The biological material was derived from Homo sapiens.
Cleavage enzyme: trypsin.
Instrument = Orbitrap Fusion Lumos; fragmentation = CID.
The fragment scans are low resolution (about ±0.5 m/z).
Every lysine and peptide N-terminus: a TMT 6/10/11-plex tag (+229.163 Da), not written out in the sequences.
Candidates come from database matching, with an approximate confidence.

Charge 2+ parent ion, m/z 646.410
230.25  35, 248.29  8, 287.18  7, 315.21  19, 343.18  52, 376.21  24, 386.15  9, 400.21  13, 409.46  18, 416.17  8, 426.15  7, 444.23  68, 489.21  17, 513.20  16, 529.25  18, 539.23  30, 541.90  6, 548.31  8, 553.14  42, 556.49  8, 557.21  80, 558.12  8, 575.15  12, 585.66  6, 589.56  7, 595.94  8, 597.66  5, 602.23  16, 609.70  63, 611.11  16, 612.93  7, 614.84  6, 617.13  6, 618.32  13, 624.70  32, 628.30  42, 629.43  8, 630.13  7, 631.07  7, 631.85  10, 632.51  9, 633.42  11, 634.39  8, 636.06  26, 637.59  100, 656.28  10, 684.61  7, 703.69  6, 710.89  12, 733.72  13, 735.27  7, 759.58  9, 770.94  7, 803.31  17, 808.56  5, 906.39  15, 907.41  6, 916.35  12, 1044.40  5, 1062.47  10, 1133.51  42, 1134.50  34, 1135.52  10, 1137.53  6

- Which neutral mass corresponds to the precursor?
  That works out to 1290.805 Da: (m/z − 1.00728) × 2.

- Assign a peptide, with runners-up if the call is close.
  1) GVGNVFIK (98%)

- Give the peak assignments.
  287.18  b1
376.21  y1
386.15  b2
426.15  b3-NH3
489.21  y2
539.23  b4-H2O
557.21  b4
558.12  b4 M+1
618.32  y3-H2O
637.59  precursor-H2O++
656.28  b5
735.27  y4
803.31  b6
906.39  y6
907.41  y6 M+1
916.35  b7